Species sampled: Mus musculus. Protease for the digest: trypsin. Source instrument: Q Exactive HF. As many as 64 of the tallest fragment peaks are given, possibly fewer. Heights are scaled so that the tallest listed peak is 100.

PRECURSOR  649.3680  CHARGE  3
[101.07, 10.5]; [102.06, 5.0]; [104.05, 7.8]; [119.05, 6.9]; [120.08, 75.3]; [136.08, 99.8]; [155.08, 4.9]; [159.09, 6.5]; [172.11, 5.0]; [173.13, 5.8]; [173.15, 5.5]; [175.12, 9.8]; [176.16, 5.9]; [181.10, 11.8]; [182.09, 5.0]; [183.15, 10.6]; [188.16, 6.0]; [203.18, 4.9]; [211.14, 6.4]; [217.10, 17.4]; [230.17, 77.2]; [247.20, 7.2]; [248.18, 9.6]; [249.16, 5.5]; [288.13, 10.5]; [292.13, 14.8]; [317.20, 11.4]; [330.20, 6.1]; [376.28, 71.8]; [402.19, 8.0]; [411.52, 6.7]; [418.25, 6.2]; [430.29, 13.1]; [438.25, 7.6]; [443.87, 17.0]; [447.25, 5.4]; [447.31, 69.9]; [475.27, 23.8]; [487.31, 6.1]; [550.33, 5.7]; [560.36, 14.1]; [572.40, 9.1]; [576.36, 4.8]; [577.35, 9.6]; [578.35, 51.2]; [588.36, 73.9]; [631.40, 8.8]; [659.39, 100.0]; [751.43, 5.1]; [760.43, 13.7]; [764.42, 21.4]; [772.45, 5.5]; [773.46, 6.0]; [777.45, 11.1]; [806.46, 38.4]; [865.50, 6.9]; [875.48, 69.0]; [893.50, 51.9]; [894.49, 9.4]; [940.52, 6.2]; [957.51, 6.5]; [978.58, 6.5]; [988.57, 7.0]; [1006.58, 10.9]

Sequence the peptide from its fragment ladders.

The precursor has m/z 649.3680 and charge 3+, which gives a neutral mass of 1945.082 Da.

For the y series, read from the C-terminus and start from water plus a proton (19.018):
y1 376.28: +357.26 = K(+229.16)
y2 447.31: +71.03 = A
y3 578.35: +131.04 = M
y5 777.45: +199.10 = perhaps A + Q (order unknown)
y6 940.52: +163.07 = Y
Final y -> MH+: 1005.57 = a gap that this step does not resolve

Here is the b series, read from the N-terminus and starting from a proton (1.007):
b1 317.20: +316.19 = S with the terminal +229.16
b2 418.25: +101.05 = T
b3 475.27: +57.02 = G
b4 588.36: +113.09 = L/I
b5 659.39: +71.03 = A
b6 806.46: +147.07 = F
b7 893.50: +87.04 = S
b8 1006.58: +113.08 = L/I

The steps fix (tmt)-STGLAFSLY[199.10]MAK(tmt), where a mass stands for residues that they leave open. L = Leu or Ile.

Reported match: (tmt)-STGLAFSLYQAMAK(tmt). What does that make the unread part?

QA weighs 199.096, for the gap of 199.10.
Total: 1945.075 Da calculated, 1945.082 Da from the precursor.

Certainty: almost certain
Fragment matches: {"y1": 376.28, "y2": 447.31, "y3": 578.35, "y5": 777.45, "y6": 940.52, "b1": 317.20, "b2": 418.25, "b3": 475.27, "b4": 588.36, "b5": 659.39, "b6": 806.46, "b7": 893.50, "b8": 1006.58, "y2-NH3": 430.29, "y5-NH3": 760.43, "b7-H2O": 875.48, "b8-H2O": 988.57, "a4": 560.36, "a5": 631.40, "a7": 865.50, "a8": 978.58, "int. YQ": 292.13, "immonium Q": 101.07, "immonium M": 104.05, "immonium F": 120.08, "immonium Y": 136.08, "cleaved tag": 230.17}